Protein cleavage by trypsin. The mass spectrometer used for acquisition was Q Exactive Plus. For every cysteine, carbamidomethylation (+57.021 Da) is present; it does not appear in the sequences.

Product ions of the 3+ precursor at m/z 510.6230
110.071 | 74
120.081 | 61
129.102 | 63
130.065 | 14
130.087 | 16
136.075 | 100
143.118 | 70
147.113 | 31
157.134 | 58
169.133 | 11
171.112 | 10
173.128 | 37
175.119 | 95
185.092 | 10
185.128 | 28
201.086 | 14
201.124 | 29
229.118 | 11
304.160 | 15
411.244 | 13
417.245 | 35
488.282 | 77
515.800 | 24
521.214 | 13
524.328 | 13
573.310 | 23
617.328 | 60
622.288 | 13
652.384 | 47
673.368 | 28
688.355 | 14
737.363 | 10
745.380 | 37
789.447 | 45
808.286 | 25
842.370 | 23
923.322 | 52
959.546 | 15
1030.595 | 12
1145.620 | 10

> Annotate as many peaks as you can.
175.119 y1 | 411.244 y3 | 524.328 y4 | 652.384 y5 | 789.447 y6 | 959.546 y8 | 1030.595 y9 | 515.800 y9++ | 1145.620 y10 | 573.310 y10++ | 673.368 y12++ | 185.128 b2 | 157.134 a2 | 110.071 imm. H

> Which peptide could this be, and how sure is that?
LASLDAGLHQLHVR [99%]